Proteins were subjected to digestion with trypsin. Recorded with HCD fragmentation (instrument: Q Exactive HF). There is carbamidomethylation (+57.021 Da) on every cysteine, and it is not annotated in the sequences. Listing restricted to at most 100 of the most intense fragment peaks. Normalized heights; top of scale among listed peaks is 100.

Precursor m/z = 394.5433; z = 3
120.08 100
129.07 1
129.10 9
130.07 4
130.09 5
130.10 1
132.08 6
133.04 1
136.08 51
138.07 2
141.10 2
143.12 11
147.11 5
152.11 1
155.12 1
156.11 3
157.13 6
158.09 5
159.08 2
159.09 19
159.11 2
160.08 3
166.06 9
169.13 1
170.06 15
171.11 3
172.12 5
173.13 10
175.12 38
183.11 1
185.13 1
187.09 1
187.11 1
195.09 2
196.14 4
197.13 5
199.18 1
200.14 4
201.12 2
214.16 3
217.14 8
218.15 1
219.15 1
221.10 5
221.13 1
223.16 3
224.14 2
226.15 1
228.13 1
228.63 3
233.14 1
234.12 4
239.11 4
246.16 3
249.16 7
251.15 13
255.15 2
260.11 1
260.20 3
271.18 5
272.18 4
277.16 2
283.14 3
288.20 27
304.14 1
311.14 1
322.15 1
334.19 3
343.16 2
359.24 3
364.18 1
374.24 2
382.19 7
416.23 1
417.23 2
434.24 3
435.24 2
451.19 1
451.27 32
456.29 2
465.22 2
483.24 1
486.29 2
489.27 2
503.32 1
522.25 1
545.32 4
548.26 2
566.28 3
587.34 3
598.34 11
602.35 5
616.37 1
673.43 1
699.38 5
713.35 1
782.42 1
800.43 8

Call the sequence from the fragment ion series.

A precursor at m/z 394.5433 with charge 3+ means a neutral mass of 1180.608 Da.

The y ladder begins at 19.018 (water plus a proton) and is read from the C-terminus:
y1 175.12: +156.10 = R
y2 288.20: +113.08 = L/I
y3 451.27: +163.07 = Y
y4 598.34: +147.07 = F
y5 699.38: +101.04 = T
y6 800.43: +101.05 = T
Intact peptide (MH+) less the final y ion: 381.19 = a stretch that the mass alone does not identify

b ions, from the N-terminus, starting at a proton (1.007):
b? 382.19: +381.18 = a stretch that the mass alone does not identify
b? 483.24: +101.05 = T

Result: (381.18 Da)TTFYLR, incomplete where a mass is shown. I and L are not distinguished.

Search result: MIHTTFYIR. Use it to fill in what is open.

381.18 = MIH (calculated 381.183)
Total: 1180.606 Da calculated, 1180.608 Da from the precursor.

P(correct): 0.99
Assigned peaks: 120.08 -> imm. F, 136.08 -> imm. Y, 158.09 -> y1-NH3+, 175.12 -> y1+, 217.14 -> a2+, 221.10 -> int. HT-H2O, 223.16 -> int. IH-CO, 239.11 -> int. HT, 249.16 -> int. YI-CO, 251.15 -> int. IH, 271.18 -> y2-NH3+, 277.16 -> int. YI, 283.14 -> int. FY-CO, 288.20 -> y2+, 311.14 -> int. FY, 364.18 -> b3-H2O+, 382.19 -> b3+, 434.24 -> y3-NH3+, 451.27 -> y3+, 465.22 -> b4-H2O+, 483.24 -> b4+, 566.28 -> b5-H2O+, 598.34 -> y4+, 699.38 -> y5+, 713.35 -> b6-H2O+, 782.42 -> y6-H2O+, 800.43 -> y6+